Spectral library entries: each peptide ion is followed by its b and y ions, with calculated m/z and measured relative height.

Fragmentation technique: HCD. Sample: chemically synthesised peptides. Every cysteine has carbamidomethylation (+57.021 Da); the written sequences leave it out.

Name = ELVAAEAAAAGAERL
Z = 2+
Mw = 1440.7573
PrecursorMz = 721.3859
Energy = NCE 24
MZ  RelativeIntensity  Ion
132.102  216  y1
243.134  884  b2
288.203  156  y2
342.202  354  b3
413.239  114  b4
417.246  113  y3
484.277  247  b5
515.270  254  y11^2
545.304  803  y5
613.319  328  b6
616.341  672  y6
655.839  735  b14^2
684.356  386  b7
687.378  757  y7
755.393  207  b8
758.416  831  y8
826.430  347  b9
829.453  706  y9
958.495  872  y10
1029.532  1000  y11
1100.569  843  y12
1199.638  656  y13
//

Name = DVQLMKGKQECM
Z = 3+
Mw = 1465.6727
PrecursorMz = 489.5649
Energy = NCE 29
MZ  RelativeIntensity  Ion
150.058  245  y1
215.103  328  b2
310.089  135  y2
343.161  124  b3
439.132  13  y3
440.704  138  y7^2
456.245  63  b4
506.225  200  y8^2
562.767  475  y9^2
567.190  24  y4
579.303  35  b10^2
626.796  1000  y10^2
659.318  34  b11^2
676.330  33  y11^2
752.307  138  y6
880.402  94  y7
1011.442  75  y8
//

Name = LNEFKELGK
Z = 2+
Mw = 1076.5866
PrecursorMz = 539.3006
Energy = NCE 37
MZ  RelativeIntensity  Ion
147.113  625  y1
204.134  966  y2
228.134  1000  b2
287.682  25  y5^2
317.218  841  y3
357.177  359  b3
361.216  96  y6^2
425.737  87  y7^2
446.261  764  y4
466.248  34  b8^2
482.759  442  y8^2
504.245  55  b4
574.356  642  y5
721.424  945  y6
761.383  267  b6
850.467  623  y7
874.467  62  b7
931.488  24  b8
964.510  419  y8
//

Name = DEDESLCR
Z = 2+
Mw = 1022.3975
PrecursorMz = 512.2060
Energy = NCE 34
MZ  RelativeIntensity  Ion
175.119  825  y1
245.077  500  b2
335.150  161  y2
360.104  164  b3
448.234  256  y3
535.266  673  y4
664.308  461  y5
779.335  1000  y6
//